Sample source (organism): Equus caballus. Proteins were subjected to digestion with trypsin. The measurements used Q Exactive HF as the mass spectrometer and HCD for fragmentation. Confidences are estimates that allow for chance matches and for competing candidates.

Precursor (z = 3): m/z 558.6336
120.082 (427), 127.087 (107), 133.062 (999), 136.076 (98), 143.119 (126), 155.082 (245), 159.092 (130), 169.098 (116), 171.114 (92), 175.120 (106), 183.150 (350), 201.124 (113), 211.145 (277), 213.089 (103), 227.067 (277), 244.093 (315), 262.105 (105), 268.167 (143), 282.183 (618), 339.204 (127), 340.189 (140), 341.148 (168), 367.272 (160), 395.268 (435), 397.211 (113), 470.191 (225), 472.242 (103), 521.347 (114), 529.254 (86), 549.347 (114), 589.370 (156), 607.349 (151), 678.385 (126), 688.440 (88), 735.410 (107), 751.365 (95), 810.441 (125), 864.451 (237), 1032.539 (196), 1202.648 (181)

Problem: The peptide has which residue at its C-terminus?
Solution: Asparagine, i.e. N.

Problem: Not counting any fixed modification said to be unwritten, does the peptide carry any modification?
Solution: Modifications to report: none.

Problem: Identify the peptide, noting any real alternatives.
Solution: PLALPDQEPALGPLEN [high]

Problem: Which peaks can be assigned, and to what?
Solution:
  127.087 int(GP-CO)
  133.062 y_1+
  143.119 int(LG-CO)
  155.082 int(GP)
  169.098 int(PA)
  171.114 int(LG)
  183.150 a_2+
  211.145 b_2+
  213.089 int(PD)
  244.093 y_2-H2O+
  262.105 y_2+
  268.167 int(LGP)
  282.183 b_3+
  339.204 int(PALG)
  340.189 int(PLE)
  341.148 int(PDQ)
  367.272 a_4+
  395.268 b_4+
  397.211 int(ALPD)
  470.191 int(PDQE)
  472.242 y_4+
  607.349 b_6+
  735.410 b_7+
  810.441 y_8+
  864.451 b_8+
  1032.539 b_10+
  1202.648 b_12+